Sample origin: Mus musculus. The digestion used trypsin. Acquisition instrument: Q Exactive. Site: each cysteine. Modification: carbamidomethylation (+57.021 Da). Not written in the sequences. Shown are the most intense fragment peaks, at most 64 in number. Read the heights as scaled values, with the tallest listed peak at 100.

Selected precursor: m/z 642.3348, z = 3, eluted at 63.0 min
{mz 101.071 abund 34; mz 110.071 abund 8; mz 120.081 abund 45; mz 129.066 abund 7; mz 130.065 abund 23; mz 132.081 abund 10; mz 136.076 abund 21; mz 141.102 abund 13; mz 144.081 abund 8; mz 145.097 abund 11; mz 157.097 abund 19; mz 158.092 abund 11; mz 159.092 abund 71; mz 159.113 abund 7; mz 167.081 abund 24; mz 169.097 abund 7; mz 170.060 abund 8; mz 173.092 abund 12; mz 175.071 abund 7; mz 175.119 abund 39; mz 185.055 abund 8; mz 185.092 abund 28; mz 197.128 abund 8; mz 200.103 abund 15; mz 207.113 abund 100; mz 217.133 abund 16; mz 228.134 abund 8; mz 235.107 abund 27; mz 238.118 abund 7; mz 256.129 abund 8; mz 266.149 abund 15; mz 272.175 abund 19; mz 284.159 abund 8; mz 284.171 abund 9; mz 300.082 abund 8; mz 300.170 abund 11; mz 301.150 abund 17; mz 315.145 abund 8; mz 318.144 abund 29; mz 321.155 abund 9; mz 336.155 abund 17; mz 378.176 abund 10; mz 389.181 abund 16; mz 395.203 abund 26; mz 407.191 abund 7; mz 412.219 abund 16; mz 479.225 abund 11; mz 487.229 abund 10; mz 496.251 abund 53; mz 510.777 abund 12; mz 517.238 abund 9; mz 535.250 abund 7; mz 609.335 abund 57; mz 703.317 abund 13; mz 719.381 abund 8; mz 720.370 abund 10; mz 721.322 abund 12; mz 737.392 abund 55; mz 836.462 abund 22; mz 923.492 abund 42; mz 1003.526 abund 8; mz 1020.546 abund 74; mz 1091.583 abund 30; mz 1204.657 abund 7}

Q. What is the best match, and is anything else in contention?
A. SFTAQWIAPSVQLTGYR (prob. 0.99)

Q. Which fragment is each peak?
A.
101.071 imm. Q
120.081 imm. F
136.076 imm. Y
141.102 int AP-CO
145.097 int TA-CO
157.097 int PS-CO
158.092 y1-NH3
159.092 imm. W
167.081 int PS-H2O
169.097 int AP
173.092 int TA
175.119 y1
185.092 int PS
200.103 int AQ
207.113 a2
228.134 int VQ
235.107 b2
238.118 int APS-H2O
256.129 int APS
266.149 int PSV-H2O
272.175 int WI-CO
284.159 int PSV
300.170 int WI
301.150 int TAQ
315.145 int QW
318.144 b3-H2O
321.155 y2-NH3
336.155 b3
378.176 y3-NH3
389.181 b4-H2O
395.203 y3
407.191 b4
412.219 int PSVQ
479.225 y4-NH3
487.229 int TAQW
496.251 y4
510.777 y9^2
517.238 b5-H2O
535.250 b5
609.335 y5
703.317 b6-H2O
719.381 y6-H2O
720.370 y6-NH3
721.322 b6
737.392 y6
836.462 y7
923.492 y8
1003.526 y9-NH3
1020.546 y9
1091.583 y10
1204.657 y11